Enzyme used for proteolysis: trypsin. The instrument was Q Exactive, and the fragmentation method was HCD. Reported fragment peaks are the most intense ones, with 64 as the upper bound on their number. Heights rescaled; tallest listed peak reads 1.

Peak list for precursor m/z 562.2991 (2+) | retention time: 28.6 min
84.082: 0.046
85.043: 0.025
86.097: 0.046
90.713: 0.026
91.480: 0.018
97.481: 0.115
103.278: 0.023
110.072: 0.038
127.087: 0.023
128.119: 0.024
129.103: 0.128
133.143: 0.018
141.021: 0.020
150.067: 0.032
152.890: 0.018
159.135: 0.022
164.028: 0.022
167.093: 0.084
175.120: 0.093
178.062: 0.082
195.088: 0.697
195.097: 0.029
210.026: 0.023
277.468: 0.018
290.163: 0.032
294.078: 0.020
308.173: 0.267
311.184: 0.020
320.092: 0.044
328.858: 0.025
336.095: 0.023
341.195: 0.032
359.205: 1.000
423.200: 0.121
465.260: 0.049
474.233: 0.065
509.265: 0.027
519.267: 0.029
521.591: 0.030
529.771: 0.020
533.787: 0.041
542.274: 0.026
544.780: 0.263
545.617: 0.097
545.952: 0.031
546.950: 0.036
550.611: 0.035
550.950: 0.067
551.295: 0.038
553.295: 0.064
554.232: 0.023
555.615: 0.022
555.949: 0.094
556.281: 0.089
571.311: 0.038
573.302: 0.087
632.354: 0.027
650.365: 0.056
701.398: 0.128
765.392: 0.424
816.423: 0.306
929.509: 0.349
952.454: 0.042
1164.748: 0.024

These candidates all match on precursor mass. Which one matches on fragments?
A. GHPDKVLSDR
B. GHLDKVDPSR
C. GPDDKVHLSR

Answer B: GHLDKVDPSR. Matched b and y ions by option: 5 for A, 15 for B and 2 for C.

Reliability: secure
Annotated peaks: 84.082 is immonium K-NH3; 86.097 is immonium L/I; 110.072 is immonium H; 167.093 is a(2); 175.120 is y(1); 195.088 is b(2); 290.163 is b(3)-H2O; 308.173 is b(3); 341.195 is y(3)-H2O; 359.205 is y(3); 423.200 is b(4); 465.260 is y(8)++; 474.233 is y(4); 533.787 is y(9)++; 551.295 is b(5); 553.295 is p-H2O++; 573.302 is y(5); 632.354 is b(6)-H2O; 650.365 is b(6); 701.398 is y(6); 765.392 is b(7); 816.423 is y(7); 929.509 is y(8)